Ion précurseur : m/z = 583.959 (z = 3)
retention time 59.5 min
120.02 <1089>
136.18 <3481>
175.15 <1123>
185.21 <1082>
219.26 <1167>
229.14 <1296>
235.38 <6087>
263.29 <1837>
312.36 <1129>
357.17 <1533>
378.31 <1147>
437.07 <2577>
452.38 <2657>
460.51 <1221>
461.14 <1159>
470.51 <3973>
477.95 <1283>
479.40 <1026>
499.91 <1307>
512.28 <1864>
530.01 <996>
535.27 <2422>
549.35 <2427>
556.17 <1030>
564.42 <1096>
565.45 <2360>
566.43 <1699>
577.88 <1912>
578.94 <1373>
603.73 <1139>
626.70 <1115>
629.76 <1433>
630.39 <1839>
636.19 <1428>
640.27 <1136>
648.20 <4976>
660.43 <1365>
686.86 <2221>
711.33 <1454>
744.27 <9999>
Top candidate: YVDLMESSIAQSIHR isolated at M+1, probability 0.90
Intensity explained: 43%
From protein: Calcium-dependent secretion activator 1 (Cadps, Q80TJ1)
Species: Mus musculus
Observed mass: 1748.855 Da (M+1 peak)
Stretches of unproven order: Y1-V2, S7-I9, S12-I13
Fragment assignments: 136.18 (imm(Y)), 175.15 (y1), 235.38 (a2), 263.29 (b2), 312.36 (y2), 378.31 (b3), 499.91 (y9²⁺), 512.28 (y4), 564.42 (y10²⁺), 577.88 (p-H2O³⁺), 629.76 (y11²⁺), 640.27 (y5), 711.33 (y6), 744.27 (y13²⁺)

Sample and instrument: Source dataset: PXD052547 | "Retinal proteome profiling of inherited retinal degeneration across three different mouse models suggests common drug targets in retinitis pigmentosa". Organism: Mus musculus. Sample conditions: material: retina; genotype: RhoP23H/WT heterozygous; health: retinitis pigmentosa model (autosomal dominant). Protease: trypsin. Acquisition details: instrument Orbitrap Fusion Lumos, fragmentation HCD. The fragment scans are low resolution (about ±0.5 m/z).